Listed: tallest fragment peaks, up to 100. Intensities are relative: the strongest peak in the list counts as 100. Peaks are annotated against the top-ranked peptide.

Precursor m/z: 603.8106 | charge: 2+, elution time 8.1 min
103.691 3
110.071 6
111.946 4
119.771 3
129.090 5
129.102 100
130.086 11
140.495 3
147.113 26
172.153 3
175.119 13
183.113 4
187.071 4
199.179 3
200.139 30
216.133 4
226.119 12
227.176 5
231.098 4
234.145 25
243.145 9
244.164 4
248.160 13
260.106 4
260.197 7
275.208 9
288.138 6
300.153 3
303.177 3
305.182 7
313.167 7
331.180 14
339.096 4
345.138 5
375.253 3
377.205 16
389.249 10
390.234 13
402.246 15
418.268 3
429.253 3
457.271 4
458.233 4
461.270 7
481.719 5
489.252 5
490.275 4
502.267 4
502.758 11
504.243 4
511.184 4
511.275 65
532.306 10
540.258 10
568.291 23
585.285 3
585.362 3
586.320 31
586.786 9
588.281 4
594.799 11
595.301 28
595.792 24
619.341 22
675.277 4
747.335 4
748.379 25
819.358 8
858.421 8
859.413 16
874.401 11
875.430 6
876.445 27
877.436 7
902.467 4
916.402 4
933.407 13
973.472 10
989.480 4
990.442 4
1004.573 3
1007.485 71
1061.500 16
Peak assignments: 147.113 y1, 234.145 y2, 390.234 y4, 461.270 y5, 532.306 y6, 619.341 y7, 748.379 y8, 876.445 y9, 1007.485 y10, 504.243 y10++, 568.291 y11++, 200.139 b2, 331.180 b3, 588.281 b5, 874.401 b9, 973.472 b10, 129.102 y1-H2O, 130.086 y1-NH3, 216.133 y2-H2O, 858.421 y9-H2O, 859.413 y9-NH3, 989.480 y10-H2O, 990.442 y10-NH3, 183.113 b2-NH3, 313.167 b3-H2O, 594.799 prec-H2O++, 595.301 prec-NH3++, 260.106 MQ internal, 345.138 QES internal
Assignment: AKMQESAAGVSK
Match confidence: 99%
Other possibilities: none found
Formula: C49H87N15O18S; Calculated mass: 1205.6074 Da; Mass error: -0.6 ppm; Intensity explained: 54%; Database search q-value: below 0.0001; Protein match: Malate dehydrogenase (mdh, F0RGC3); Protein positions: 290-301; Residues the ladder does not order: none

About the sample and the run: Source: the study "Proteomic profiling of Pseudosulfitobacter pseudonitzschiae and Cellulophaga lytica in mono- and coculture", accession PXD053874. Species in the dataset: Cellulophaga lytica and Pseudosulfitobacter pseudonitzschiae. Sample conditions: material: cells from agar colonies; medium: RMAR agar (1.2% agar). Protease: trypsin. Peptides were fragmented with HCD and the spectra were recorded on Orbitrap Exploris 480.